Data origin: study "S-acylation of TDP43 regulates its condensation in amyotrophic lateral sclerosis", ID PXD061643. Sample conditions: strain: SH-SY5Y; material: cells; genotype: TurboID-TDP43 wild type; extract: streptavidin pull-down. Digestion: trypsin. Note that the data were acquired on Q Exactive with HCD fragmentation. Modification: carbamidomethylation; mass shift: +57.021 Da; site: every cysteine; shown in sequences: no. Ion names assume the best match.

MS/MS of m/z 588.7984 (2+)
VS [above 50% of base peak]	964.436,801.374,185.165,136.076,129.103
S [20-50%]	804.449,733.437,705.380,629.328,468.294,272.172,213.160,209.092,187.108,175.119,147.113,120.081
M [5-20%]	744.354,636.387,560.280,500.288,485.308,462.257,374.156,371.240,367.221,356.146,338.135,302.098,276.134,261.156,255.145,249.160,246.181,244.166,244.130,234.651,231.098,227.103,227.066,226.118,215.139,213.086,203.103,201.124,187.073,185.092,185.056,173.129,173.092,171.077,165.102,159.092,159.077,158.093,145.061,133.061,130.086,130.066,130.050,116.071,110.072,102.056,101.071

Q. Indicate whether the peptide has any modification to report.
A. No modifications to list.

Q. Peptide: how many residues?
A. Length: 10 residues.

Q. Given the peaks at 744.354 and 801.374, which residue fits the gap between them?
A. Observed 57.020, residue mass 57.021, matched to glycine (G).

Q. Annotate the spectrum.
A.
175.119: y1
272.172: y2
371.240: y3
500.288: y4
629.328: y5
744.354: y6
801.374: y7
964.436: y8
213.160: b2
158.093: y1-NH3
255.145: y2-NH3
185.165: a2
302.098: int(GDE)
102.056: immonium E
136.076: immonium Y

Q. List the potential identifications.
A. VLYGDEEVPR
Assignment confidence: secure

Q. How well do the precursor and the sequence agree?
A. With a calculated m/z of 588.7984, the error comes to 0.0 ppm.

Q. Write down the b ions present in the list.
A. b2.

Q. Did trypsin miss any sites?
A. Missed cleavages: none.

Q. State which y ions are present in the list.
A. y1, y2, y3, y4, y5, y6, y7 and y8.